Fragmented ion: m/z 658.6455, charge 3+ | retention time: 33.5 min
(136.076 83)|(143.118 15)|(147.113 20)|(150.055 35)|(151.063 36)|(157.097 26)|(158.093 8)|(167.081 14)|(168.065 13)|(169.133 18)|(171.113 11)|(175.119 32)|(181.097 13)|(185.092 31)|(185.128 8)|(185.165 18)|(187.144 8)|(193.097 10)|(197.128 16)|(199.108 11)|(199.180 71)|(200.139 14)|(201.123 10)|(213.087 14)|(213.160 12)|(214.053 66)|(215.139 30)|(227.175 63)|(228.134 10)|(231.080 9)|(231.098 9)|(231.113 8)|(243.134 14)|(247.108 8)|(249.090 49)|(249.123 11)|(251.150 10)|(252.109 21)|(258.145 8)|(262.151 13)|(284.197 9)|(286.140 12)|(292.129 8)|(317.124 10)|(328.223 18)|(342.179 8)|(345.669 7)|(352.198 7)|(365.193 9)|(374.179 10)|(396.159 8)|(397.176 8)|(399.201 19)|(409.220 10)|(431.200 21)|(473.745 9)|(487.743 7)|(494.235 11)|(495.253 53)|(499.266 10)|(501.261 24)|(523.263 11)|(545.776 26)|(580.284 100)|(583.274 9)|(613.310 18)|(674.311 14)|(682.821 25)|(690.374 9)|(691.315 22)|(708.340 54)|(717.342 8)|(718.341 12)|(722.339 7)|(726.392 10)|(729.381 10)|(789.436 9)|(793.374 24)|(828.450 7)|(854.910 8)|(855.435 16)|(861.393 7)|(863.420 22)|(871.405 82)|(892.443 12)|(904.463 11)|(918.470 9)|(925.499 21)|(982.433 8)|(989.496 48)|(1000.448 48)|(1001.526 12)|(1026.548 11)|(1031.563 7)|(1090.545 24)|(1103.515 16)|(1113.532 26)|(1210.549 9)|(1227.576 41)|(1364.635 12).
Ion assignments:
m/z 136.076: immonium Y
m/z 158.093: y(1)-NH3
m/z 175.119: y(1)
m/z 185.092: b(2)-CH4SO
m/z 231.080: b(2)-H2O
m/z 249.090: b(2)
m/z 262.151: y(2)
m/z 345.669: y(6)-H2O++
m/z 352.198: int. TIH
m/z 365.193: int. IHN
m/z 374.179: b(6)++
m/z 396.159: b(3)
m/z 409.220: y(3)
m/z 431.200: b(7)++
m/z 487.743: b(8)++
m/z 494.235: int. HNLE
m/z 499.266: int. FTIH
m/z 523.263: y(4)
m/z 580.284: y(5)
m/z 674.311: y(11)-NH3++
m/z 682.821: y(11)++
m/z 691.315: y(6)-NH3
m/z 708.340: y(6)
m/z 854.910: y(14)-NH3++
m/z 861.393: b(7)
m/z 863.420: y(14)++
m/z 871.405: y(7)
m/z 982.433: y(8)-H2O
m/z 1000.448: y(8)
m/z 1103.515: b(9)
m/z 1113.532: y(9)
m/z 1210.549: y(10)-NH3
m/z 1227.576: y(10)
m/z 1364.635: y(11)
Putative IDs:
- TM(ox)FTIHNLEYQGNFSR, 0.99
Molecular formula: C87H128N24O27S; Matched intensity: 42%; Bonds covered: 13 of 15; Precursor neutral mass: 1972.915 Da; Residues whose order the peaks leave open: T1-M2, T4-I5

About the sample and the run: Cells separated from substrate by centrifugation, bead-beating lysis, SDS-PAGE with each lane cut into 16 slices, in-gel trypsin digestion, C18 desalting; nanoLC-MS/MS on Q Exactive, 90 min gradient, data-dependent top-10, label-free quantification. The proteins were cleaved with trypsin. Fragment spectra were generated by HCD and measured on Q Exactive.